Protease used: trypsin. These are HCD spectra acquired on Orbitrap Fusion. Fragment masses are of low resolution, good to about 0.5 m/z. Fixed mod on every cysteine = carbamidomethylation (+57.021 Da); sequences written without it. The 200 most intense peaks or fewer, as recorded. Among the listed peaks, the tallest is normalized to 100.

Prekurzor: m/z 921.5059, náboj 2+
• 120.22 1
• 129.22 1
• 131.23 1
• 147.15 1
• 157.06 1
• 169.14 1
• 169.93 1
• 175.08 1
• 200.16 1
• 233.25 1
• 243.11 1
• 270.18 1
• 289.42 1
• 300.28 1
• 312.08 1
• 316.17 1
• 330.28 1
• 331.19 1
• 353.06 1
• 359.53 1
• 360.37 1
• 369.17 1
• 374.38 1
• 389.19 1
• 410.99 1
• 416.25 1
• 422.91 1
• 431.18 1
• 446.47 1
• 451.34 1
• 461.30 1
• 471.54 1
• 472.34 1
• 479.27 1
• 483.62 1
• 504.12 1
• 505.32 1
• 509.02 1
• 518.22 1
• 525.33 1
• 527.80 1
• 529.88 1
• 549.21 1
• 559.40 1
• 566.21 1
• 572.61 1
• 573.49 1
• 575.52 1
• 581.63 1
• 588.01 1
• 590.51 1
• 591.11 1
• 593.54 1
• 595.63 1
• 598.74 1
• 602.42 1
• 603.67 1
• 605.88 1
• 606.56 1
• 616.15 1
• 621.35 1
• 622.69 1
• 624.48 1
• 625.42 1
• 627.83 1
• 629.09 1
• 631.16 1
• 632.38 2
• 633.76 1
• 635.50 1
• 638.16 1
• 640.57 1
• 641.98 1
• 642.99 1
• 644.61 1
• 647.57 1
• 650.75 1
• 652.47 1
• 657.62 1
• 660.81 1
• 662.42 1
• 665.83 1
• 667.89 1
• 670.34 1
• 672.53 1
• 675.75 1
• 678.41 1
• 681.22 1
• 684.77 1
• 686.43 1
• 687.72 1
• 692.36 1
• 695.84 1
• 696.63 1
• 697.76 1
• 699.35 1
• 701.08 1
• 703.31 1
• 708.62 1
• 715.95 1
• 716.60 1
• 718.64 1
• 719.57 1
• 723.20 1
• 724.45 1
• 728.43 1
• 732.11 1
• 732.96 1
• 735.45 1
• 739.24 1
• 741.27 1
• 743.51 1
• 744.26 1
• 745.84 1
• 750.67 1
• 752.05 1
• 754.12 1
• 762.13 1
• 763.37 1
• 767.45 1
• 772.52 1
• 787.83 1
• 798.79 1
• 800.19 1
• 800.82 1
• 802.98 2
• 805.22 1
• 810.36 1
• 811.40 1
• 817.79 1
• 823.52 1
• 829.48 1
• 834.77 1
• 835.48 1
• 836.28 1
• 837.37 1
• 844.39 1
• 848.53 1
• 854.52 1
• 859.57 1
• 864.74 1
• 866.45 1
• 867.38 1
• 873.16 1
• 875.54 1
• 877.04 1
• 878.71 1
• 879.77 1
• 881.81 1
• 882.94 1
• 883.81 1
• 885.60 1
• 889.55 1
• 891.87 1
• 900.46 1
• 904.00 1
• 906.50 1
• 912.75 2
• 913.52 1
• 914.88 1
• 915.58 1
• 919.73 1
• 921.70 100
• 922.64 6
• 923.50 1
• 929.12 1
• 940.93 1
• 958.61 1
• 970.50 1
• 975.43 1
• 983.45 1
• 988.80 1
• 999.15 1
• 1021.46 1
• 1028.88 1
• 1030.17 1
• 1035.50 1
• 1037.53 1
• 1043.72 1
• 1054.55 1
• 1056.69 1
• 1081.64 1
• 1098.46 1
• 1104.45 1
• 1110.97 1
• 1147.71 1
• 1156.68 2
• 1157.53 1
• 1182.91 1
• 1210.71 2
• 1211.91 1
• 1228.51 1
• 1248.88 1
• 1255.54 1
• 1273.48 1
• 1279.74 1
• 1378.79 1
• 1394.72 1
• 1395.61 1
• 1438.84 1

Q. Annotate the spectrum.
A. 175.08 is y1, 632.38 is y6, 889.55 is y8, 1156.68 is y11, 360.37 is b3, 686.43 is b6, 1081.64 is b10, 1210.71 is b11, 243.11 is b2-H2O, 823.52 is b8-NH3, 233.25 is a2, 912.75 is parent-H2O²⁺, 1157.53 is y11 isotope

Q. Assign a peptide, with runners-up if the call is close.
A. FLVAVRPGLQEPSMAAR, 0.99

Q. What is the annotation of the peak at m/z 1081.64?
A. The m/z 1081.64 peak is b10, meaning the first 10 residues (FLVAVRPGLQ), charge 1+.

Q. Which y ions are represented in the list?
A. y1, y6, y8 and y11.

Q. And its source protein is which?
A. Alkanesulfonate monooxygenase (ssuD, B7KX11), residues 80 to 96.

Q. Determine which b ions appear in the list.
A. b3, b6, b10 and b11.